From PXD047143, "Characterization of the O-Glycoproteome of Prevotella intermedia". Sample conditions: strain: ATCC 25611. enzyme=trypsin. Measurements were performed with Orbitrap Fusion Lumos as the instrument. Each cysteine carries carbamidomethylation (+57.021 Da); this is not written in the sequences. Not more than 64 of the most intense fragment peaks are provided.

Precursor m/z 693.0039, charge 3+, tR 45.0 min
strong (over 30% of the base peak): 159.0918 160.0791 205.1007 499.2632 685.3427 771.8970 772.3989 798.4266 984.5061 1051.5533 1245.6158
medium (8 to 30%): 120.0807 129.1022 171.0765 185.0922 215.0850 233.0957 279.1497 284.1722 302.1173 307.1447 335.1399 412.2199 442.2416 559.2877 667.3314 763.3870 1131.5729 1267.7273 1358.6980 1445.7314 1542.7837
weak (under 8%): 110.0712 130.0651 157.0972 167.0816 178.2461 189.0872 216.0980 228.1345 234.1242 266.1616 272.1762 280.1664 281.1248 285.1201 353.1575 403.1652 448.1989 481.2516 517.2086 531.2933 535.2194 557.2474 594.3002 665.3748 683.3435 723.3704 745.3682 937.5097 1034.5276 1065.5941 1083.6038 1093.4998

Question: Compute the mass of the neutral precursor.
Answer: 2075.990 Da; that is (m/z − 1.00728) times 3.

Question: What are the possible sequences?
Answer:
1) MTSTNPSINFWIWGGTHK [confident]

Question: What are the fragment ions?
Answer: H immonium = 110.0712, F immonium = 120.0807, y1-H2O = 129.1022, internal PS-CO = 157.0972, W immonium = 159.0918, internal PS-H2O = 167.0816, internal TS-H2O = 171.0765, internal PS = 185.0922, internal TS = 189.0872, a2 = 205.1007, b2-H2O = 215.0850, internal TN = 216.0980, internal IN = 228.1345, b2 = 233.0957, y2-H2O = 266.1616, y2 = 284.1722, b3-H2O = 302.1173, internal GGTH = 353.1575, b4-H2O = 403.1652, internal NPSI = 412.2199, y4 = 442.2416, internal NFW = 448.1989, y5-H2O = 481.2516, y5 = 499.2632, b5-H2O = 517.2086, b5 = 535.2194, internal PSINF = 559.2877, y6-H2O = 667.3314, y6 = 685.3427, y12++ = 723.3704, internal PSINFW = 745.3682, y13-NH3++ = 763.3870, y13++ = 771.8970, y13++ iso1 = 772.3989, y7 = 798.4266, y8 = 984.5061, b10 = 1093.4998, y9 = 1131.5729, y10 = 1245.6158, y11 = 1358.6980, y12 = 1445.7314, y13 = 1542.7837

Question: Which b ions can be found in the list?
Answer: b2, b5 and b10.

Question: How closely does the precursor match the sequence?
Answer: The m/z should be 693.0035 in theory, so the error is +0.5 ppm.

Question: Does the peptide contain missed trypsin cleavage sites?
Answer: Zero.

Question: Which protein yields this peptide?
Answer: Alpha-amylase (CTI18_04490, A0A2G8IAU7), residues 532 to 549; the same sequence is also encoded elsewhere (other genes: 10).